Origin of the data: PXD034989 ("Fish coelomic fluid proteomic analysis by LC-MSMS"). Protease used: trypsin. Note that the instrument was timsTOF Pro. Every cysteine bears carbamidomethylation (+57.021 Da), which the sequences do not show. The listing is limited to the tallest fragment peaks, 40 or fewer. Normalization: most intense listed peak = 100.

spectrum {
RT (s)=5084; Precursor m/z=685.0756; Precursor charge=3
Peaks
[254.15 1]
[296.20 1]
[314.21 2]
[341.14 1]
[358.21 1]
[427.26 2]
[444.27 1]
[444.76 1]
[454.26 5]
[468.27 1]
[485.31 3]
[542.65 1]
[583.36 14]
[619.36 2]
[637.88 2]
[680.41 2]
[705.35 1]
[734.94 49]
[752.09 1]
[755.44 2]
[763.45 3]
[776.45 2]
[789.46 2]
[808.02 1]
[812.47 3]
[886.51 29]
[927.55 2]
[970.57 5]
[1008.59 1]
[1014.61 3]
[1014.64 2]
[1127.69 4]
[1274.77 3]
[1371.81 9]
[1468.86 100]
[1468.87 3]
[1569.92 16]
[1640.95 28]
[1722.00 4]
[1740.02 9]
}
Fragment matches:
296.20	b3-H2O
314.21	b3
358.21	y6-NH3^2
583.36	internal PPFIK
619.36	y5
637.88	y11^2
734.94	y13^2
776.45	y14-H2O^2
789.46	y7
812.47	y15-NH3^2
886.51	y8
970.57	y18^2
1014.61	y9
1127.69	y10
1274.77	y11
1371.81	y12
1468.86	y13
1569.92	y14
1640.95	y15
1722.00	y16-H2O
1740.02	y16
Proposed peptide: LSLVATPPFIKPGLPYAIR
Probability correct: 99%
Mods: none
Formula: C100H161N23O23
Explained intensity: 89%
Cleavages seen: 12 of 18
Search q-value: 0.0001
Observed mass: 2052.205 Da